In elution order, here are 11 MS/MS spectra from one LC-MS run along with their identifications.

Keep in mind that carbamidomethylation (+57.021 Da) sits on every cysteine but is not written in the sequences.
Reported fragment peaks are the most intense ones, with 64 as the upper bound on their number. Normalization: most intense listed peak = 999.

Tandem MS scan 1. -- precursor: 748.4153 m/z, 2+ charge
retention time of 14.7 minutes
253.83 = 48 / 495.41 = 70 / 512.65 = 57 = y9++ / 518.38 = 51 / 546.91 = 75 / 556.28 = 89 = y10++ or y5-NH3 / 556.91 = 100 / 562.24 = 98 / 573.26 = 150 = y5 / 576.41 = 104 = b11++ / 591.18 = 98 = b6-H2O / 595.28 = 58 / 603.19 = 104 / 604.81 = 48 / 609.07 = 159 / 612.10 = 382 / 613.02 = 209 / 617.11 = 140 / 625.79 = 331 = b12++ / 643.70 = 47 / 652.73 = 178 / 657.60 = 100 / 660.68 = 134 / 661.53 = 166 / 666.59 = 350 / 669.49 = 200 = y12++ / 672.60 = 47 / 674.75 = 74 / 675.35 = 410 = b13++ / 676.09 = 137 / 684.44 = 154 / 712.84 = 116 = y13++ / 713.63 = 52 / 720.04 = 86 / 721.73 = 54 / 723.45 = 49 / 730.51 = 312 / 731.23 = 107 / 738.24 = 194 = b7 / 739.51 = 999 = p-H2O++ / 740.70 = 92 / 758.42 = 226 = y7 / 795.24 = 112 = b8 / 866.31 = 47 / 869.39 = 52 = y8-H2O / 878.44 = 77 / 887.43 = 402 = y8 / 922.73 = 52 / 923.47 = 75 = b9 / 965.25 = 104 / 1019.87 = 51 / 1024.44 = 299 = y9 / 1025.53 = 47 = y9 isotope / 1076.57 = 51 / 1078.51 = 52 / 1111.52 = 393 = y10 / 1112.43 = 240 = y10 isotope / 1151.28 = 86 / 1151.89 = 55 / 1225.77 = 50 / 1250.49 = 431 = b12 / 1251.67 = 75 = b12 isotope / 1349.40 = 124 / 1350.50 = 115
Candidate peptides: {"ASLLSHEGKNNVVK": 0.99}
Mass error: +0.4 ppm
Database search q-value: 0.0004
Protein match: Beta sliding clamp (C8U37_11353, A0A2T5IIJ4)

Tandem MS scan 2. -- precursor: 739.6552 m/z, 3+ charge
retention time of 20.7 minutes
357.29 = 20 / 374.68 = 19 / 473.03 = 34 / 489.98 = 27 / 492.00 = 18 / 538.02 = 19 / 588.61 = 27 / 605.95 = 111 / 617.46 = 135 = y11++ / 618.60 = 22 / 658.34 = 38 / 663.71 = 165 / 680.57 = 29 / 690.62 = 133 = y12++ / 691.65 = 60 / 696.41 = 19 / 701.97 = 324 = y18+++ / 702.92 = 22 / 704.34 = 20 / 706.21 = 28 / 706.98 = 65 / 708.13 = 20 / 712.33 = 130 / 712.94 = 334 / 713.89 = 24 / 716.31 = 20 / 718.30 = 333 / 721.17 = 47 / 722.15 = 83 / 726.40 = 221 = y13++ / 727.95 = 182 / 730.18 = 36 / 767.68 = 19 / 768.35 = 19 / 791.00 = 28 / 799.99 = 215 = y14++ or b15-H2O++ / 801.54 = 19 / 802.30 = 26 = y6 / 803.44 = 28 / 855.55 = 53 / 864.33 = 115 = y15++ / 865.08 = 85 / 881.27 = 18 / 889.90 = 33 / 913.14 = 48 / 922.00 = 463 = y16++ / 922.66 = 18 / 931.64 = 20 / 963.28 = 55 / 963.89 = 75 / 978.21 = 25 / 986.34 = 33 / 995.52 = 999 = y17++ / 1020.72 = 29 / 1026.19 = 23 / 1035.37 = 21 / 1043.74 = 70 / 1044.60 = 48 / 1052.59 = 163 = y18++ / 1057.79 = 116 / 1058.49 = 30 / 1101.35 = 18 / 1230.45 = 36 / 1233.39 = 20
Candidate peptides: {"LNM[Oxidation]DEFAM[Oxidation]GGSTENSYYKK": 0.99}
Mass error: +1.6 ppm
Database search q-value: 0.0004
Protein match: Glutamyl-tRNA(Gln) amidotransferase subunit A (gatA, A0A2T5IMB0)

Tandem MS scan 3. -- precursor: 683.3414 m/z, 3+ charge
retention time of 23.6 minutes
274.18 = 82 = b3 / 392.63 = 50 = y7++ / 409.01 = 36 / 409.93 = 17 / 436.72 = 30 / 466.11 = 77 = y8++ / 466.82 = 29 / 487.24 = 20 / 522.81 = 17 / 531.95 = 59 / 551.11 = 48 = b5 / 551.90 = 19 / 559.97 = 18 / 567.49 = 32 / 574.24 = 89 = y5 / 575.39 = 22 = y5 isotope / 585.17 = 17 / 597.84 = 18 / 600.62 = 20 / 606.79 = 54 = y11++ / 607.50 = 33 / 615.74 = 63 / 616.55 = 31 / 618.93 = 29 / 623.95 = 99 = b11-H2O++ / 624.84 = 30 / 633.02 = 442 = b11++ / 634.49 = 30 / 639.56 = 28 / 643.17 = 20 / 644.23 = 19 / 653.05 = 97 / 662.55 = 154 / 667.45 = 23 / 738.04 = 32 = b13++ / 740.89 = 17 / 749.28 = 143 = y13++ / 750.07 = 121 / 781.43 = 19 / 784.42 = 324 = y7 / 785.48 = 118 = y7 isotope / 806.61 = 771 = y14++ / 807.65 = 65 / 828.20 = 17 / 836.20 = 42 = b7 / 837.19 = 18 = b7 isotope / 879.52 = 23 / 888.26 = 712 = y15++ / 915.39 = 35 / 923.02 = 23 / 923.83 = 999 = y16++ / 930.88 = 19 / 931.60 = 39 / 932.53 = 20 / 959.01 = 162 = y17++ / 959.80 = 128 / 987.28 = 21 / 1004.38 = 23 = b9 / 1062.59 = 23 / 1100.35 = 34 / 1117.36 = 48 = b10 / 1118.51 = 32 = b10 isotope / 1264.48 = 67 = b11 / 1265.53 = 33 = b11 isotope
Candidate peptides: {"MAAYNERPAIM[Oxidation]PISNPTR": 0.99}
Mass error: +2.2 ppm
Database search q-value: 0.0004
Protein match: Malate dehydrogenase (Oxaloacetate-decarboxylating) (C8U37_1296, A0A2T5I980)

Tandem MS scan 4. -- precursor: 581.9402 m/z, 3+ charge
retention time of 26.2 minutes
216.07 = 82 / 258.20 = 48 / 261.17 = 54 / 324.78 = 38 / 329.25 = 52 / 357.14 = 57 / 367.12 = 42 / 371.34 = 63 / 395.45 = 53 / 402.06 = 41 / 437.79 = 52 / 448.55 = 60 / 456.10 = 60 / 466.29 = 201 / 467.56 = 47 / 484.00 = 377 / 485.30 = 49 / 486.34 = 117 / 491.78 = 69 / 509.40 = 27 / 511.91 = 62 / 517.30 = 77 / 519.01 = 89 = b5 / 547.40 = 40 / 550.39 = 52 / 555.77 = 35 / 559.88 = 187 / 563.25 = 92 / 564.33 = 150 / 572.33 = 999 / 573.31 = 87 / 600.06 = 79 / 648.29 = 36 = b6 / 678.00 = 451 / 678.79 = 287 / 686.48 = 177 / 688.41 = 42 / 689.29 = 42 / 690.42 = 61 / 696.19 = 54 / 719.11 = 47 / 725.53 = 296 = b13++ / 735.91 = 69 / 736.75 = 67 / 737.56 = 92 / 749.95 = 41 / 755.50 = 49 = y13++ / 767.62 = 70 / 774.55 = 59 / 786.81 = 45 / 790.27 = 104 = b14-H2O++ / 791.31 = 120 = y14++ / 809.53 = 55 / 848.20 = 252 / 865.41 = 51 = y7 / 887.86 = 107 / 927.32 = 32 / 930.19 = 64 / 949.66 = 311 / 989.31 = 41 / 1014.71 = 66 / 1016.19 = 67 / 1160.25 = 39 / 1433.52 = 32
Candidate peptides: {"YANAVEACDNIQTFK": 0.90}
Mass error: +3.1 ppm
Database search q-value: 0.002
Protein match: Glutamine synthetase (C8U37_111101, A0A2T5IJL2)

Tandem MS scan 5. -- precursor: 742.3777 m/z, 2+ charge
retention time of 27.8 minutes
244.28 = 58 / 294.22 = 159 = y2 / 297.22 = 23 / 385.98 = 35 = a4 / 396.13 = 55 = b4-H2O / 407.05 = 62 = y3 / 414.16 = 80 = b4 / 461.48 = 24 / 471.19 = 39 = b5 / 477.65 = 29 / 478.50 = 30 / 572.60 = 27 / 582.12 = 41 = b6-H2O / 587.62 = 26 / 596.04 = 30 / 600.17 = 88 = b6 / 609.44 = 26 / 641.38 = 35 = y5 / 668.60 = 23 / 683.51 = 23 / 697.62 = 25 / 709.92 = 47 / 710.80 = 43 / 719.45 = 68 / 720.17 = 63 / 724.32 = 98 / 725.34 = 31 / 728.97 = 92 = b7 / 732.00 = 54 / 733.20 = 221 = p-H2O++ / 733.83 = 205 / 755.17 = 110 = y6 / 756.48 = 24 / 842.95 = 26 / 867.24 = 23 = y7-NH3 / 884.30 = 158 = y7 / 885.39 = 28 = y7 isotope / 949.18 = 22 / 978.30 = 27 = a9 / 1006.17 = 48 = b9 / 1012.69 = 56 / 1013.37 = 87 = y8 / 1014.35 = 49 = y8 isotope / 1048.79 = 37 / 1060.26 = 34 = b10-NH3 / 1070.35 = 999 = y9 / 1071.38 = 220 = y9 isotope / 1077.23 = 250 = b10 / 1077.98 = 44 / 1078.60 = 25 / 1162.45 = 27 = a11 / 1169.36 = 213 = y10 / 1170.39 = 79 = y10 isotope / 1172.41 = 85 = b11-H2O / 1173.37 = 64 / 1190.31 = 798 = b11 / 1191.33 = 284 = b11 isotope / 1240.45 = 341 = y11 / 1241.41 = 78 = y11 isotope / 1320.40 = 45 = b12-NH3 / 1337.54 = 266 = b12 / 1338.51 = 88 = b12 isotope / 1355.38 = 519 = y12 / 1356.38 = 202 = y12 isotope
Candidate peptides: {"KDAVGEENYAIFK": 0.99}
Mass error: +3.6 ppm
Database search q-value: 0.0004
Protein match: Lysine--tRNA ligase (lysS, A0A2T5IPC8)

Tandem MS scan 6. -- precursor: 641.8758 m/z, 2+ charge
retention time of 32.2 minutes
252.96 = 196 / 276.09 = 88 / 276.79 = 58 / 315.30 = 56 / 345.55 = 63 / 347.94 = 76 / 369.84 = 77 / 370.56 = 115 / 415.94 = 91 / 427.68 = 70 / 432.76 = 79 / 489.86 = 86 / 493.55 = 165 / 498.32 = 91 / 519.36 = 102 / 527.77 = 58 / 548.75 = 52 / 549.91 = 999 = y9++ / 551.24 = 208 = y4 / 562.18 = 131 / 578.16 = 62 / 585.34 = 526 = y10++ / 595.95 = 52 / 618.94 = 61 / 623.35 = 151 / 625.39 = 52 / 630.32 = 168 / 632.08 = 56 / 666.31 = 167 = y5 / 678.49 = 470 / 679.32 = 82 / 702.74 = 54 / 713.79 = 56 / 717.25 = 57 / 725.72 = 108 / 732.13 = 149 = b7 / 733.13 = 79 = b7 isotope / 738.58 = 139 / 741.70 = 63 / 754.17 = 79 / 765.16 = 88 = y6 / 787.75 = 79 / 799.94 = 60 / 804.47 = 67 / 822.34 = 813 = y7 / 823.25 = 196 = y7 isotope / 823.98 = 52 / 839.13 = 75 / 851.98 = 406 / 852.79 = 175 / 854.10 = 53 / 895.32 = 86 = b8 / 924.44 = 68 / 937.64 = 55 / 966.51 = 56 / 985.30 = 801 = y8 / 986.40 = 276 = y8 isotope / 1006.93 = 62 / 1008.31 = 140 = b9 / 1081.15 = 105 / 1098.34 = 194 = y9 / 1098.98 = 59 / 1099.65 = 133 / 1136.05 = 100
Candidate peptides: {"IALYGVDYLKK": 0.99}
Mass error: +2.9 ppm
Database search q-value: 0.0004
Protein match: Formate acetyltransferase (C8U37_10680, A0A2T5IM95)

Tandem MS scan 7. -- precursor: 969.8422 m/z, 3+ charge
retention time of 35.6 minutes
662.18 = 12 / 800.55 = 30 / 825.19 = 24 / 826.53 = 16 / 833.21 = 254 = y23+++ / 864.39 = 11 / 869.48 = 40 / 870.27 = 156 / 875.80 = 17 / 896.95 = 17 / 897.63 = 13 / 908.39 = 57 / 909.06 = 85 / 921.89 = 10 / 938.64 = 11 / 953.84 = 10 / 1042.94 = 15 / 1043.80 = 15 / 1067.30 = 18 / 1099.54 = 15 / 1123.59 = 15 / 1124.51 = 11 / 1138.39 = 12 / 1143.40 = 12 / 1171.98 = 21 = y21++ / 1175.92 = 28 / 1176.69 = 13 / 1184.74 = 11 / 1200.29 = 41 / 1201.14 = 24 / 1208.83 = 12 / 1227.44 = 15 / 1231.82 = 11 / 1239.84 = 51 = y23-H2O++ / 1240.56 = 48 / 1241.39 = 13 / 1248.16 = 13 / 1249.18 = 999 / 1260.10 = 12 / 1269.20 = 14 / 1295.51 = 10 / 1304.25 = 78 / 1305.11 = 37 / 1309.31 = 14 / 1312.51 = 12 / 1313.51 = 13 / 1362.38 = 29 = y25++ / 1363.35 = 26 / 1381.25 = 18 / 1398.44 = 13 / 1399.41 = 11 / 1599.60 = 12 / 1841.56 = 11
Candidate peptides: {"AIVQPGGSIKDQDSIEMANKYGITMLK": 0.90}
Mass error: +5.7 ppm
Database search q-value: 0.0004
Protein match: Bifunctional purine biosynthesis protein PurH (purH, A0A2T5III6)

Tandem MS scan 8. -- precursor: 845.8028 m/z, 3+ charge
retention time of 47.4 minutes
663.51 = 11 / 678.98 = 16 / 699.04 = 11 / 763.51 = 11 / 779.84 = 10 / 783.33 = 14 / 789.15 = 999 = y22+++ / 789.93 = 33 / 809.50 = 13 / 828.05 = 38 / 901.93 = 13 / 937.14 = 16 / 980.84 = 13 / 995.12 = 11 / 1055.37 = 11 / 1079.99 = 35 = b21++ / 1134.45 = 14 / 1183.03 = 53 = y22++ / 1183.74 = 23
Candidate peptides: {"AVPPATGIVHQVNIEYLASVVTEK": 0.90}
Mass error: +4.8 ppm
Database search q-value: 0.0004
Protein match: Aconitate hydratase (C8U37_101223, A0A2T5IRD3)

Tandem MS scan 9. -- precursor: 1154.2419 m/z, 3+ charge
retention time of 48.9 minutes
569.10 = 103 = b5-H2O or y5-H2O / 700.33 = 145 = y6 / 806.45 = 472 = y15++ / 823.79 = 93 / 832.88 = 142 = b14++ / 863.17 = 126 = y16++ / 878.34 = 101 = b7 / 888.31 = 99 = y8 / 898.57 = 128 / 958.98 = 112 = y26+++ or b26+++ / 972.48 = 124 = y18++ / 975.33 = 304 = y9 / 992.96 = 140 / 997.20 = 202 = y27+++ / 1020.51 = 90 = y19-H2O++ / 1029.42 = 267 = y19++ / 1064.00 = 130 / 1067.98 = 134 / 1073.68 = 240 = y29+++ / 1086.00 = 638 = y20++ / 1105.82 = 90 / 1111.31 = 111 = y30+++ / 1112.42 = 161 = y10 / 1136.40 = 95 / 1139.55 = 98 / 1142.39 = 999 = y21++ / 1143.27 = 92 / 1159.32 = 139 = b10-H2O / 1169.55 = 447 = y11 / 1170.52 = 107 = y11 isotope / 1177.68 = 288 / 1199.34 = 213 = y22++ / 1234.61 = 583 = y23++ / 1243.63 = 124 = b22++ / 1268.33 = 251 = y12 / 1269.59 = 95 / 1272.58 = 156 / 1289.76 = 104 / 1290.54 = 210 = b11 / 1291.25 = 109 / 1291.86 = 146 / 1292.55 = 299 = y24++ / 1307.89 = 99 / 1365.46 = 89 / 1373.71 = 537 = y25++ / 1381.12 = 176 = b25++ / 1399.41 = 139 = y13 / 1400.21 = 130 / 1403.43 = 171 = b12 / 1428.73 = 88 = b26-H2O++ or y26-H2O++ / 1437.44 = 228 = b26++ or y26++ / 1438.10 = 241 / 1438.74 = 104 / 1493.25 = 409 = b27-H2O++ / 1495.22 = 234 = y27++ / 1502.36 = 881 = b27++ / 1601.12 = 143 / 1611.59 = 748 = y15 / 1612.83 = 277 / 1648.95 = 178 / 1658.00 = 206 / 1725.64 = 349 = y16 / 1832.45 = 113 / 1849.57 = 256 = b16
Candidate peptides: {"EINDDKYDAIILNFANPDMVGHSGMLEPTIK": 0.99}
Mass error: +10.1 ppm
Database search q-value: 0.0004
Protein match: 2,3-bisphosphoglycerate-independent phosphoglycerate mutase (gpmI, A0A2T5IN72)

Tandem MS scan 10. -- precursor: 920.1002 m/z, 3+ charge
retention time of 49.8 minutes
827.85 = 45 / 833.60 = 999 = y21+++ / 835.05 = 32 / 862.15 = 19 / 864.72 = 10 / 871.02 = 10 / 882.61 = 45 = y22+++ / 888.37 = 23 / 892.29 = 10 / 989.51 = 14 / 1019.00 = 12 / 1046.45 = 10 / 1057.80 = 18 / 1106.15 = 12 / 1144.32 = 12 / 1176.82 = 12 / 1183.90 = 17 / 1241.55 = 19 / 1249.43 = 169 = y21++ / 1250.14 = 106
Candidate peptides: {"IFPNGDEQEPNEEGLKFYEDLFK": 0.90}
Mass error: -0.8 ppm
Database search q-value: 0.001
Protein match: 6-phospho-beta-glucosidase (C8U37_104112, A0A2T5INR2)

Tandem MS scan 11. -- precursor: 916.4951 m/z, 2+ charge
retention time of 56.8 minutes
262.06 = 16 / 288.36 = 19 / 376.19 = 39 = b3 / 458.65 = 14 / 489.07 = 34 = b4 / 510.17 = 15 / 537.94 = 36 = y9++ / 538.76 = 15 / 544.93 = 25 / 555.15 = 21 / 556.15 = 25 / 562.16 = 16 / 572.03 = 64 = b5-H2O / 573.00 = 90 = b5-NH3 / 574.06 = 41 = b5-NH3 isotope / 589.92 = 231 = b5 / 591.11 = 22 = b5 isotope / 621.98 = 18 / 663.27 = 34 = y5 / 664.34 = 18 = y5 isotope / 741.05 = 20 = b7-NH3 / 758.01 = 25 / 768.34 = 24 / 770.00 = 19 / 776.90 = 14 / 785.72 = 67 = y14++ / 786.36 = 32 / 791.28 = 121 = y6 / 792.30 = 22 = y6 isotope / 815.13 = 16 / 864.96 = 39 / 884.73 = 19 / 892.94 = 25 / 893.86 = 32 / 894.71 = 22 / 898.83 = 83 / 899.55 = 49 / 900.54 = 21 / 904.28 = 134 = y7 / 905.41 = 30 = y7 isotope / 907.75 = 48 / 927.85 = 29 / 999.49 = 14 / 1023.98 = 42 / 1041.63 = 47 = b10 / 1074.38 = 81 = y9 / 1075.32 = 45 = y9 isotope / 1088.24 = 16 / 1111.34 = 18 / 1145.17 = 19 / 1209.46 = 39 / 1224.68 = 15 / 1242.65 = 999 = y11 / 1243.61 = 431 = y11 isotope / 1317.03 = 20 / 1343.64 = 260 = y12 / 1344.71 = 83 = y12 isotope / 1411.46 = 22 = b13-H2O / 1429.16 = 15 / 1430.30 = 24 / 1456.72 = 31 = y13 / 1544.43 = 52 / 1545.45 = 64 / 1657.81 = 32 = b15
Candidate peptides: {"NFNLTPAGIIQM[Oxidation]LDLR": 0.99}
Mass error: +5.2 ppm
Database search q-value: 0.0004
Protein match: S-adenosylmethionine synthase (metK, A0A2T5IKM0)

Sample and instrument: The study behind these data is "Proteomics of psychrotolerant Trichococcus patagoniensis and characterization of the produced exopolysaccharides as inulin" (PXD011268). organism=Trichococcus patagoniensis. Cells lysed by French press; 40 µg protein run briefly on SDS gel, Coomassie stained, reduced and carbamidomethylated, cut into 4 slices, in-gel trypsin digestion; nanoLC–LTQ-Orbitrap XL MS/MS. Experimental condition: strain: DSM 18806T; material: cells; treatment: growth at 30 °C; extract: French press lysate, in-gel tryptic digest; fraction: gel slice b. Proteins were proteolysed with trypsin. The technique used to fragment the peptides was CID. MS2 resolution: low (0.5 m/z tolerance).